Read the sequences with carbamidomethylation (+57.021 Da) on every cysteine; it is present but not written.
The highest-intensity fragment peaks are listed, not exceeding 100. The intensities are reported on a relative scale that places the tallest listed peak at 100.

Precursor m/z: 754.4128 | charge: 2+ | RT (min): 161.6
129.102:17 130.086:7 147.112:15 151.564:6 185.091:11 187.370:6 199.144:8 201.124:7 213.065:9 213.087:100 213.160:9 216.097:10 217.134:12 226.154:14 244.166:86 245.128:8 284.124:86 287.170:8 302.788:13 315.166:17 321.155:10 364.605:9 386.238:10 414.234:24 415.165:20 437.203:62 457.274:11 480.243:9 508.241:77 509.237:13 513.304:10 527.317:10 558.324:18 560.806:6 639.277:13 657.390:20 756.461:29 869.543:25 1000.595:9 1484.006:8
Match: [Gln->pyro-Glu]-QLPDAMIVVTGGVPK, 0.99
Mods: cyclisation to pyroglutamate on the N-terminus | Monoisotopic mass: 1506.8116 Da | Error: -0.4 ppm | Bonds covered: 9 of 14 | Neutral mass: 1506.811 Da | Residues whose order the peaks leave open: Q1-D4, G11-V13
What each peak is:
- 129.102: y1-H2O
- 130.086: y1-NH3
- 147.112: y1
- 185.091: internal PD-CO
- 199.144: internal VV
- 201.124: internal VT
- 213.087: internal PD
- 213.160: internal IV
- 216.097: internal TGG
- 226.154: y2-H2O
- 244.166: y2
- 284.124: internal PDA
- 315.166: internal VTGG
- 415.165: internal PDAM
- 437.203: b4
- 457.274: y5
- 480.243: a5
- 508.241: b5
- 527.317: y11-H2O²⁺
- 558.324: y6
- 639.277: b6
- 657.390: y7
- 756.461: y8
- 869.543: y9
- 1000.595: y10

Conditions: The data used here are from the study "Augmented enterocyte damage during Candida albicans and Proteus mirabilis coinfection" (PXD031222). Species listed for the study: Candida albicans and Proteus mirabilis HI4320. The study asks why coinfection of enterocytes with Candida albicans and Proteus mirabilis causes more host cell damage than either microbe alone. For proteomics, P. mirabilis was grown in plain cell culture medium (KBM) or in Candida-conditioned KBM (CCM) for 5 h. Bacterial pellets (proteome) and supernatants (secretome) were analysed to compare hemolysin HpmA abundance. Conditions of this sample: strain: HI4320; medium: KBM cell culture medium; treatment: none (unconditioned medium); time: 5 h. The digesting enzyme was trypsin. Source instrument: Q Exactive HF.